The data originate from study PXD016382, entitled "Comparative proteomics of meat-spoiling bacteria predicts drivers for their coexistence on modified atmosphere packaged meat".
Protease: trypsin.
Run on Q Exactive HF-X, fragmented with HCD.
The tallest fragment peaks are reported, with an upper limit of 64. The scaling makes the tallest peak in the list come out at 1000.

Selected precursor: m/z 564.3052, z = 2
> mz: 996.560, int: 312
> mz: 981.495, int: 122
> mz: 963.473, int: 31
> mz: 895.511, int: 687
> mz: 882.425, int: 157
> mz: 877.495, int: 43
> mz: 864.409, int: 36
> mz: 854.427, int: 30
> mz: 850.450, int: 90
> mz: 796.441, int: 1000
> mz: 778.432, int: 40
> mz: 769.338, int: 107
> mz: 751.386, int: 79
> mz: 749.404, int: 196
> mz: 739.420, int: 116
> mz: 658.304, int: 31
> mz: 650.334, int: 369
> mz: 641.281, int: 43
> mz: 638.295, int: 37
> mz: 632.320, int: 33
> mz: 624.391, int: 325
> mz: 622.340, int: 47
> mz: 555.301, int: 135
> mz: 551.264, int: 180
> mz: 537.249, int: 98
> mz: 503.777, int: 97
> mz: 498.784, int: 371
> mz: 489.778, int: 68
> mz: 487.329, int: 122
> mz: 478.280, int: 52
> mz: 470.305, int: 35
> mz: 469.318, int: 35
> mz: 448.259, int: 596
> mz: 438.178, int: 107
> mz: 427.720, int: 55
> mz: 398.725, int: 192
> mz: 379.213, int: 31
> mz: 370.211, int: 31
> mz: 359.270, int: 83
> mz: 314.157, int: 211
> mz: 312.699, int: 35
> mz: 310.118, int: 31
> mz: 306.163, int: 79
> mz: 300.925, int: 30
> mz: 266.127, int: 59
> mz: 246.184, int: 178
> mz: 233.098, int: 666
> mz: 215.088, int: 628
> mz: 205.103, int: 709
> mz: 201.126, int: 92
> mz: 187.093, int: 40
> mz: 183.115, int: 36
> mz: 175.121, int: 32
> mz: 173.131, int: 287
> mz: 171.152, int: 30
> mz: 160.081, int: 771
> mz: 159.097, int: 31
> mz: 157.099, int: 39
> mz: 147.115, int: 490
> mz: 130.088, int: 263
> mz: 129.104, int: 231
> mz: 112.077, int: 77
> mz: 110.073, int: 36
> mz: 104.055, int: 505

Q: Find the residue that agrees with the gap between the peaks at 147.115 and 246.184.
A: The spacing of 99.069 matches valine (V), whose residue mass is 99.068.

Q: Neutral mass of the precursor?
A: 1126.596 Da, obtained as 2 × (m/z − 1.00728).

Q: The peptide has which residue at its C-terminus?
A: K = lysine.

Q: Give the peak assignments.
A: 147.12 -> y1 +K; 246.18 -> y2 +V; 537.25 -> b4; 638.30 -> b5 +T; 751.39 -> b6 +I; 882.43 -> b7 +M; 981.50 -> b8 +V; 129.10 -> y1-H2O; 130.09 -> y1-NH3; 864.41 -> b7-H2O; 963.47 -> b8-H2O; 854.43 -> a7; 555.30 -> prec-H2O++; 104.06 -> imm M

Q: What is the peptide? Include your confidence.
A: KC(cam)TFTIMVK
Conf.: good, 90%

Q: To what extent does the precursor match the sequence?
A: Against the calculated m/z of 564.3012, the error is +7.1 ppm.

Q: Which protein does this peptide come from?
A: Single-stranded DNA-binding protein (BN424_pa0023, A0A1Z5AZA0, Carnobacterium maltaromaticum), residues 27 to 35.

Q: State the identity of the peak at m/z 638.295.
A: The signal at m/z 638.295 corresponds to b5, namely the first 5 residues (KCTFT), charge 1+.